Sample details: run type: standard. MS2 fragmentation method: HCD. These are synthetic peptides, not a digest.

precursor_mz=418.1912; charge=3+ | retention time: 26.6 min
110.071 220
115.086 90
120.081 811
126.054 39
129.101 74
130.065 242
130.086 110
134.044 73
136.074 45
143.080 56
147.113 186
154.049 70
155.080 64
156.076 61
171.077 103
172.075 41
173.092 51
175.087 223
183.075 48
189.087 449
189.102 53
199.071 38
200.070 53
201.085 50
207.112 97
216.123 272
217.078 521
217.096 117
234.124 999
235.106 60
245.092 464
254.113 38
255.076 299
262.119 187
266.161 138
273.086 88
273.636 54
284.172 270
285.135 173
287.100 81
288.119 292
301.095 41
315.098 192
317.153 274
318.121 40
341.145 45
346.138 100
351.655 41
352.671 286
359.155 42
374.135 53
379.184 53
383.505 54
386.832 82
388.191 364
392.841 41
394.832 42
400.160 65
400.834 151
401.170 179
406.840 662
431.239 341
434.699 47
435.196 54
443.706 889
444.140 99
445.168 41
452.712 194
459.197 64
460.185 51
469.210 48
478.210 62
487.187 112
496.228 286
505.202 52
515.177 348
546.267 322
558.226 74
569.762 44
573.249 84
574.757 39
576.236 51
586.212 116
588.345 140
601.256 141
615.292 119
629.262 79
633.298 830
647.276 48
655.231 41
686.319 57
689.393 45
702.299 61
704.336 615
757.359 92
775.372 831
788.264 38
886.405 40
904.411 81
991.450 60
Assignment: NFSEAASDFHK
Chance of being right: 99%
PTMs: none
Molecular formula: C55H77N15O19
Mass error: -0.2 ppm
Explained intensity: 63%
Bond coverage: 10 of 10
Stretches of unproven order: none
Peak identities:
* 110.071 = imm. H
* 115.086 = internal AA-28
* 120.081 = imm. F
* 129.101 = y1-18
* 130.086 = y1-17
* 143.080 = internal AA
* 147.113 = y1
* 173.092 = internal EA-28
* 183.075 = internal EA-18
* 201.085 = internal EA
* 207.112 = internal FS-28
* 216.123 = y3^2
* 217.096 = internal FS-18
* 234.124 = a2
* 235.106 = internal FS
* 245.092 = b2-17
* 262.119 = b2
* 266.161 = y2-18
* 273.636 = y4^2
* 284.172 = y2
* 285.135 = internal FH
* 288.119 = internal SEA
* 317.153 = y5^2
* 352.671 = y6^2
* 359.155 = internal SEAA
* 379.184 = y7-18^2
* 388.191 = y7^2
* 400.160 = internal DFH
* 431.239 = y3
* 443.706 = y8-18^2
* 452.712 = y8^2
* 460.185 = b4-18
* 496.228 = y9^2
* 546.267 = y4
* 569.762 = y10^2
* 615.292 = y5-18
* 633.298 = y5
* 686.319 = y6-18
* 704.336 = y6
* 757.359 = y7-18
* 775.372 = y7
* 886.405 = y8-18
* 904.411 = y8
* 991.450 = y9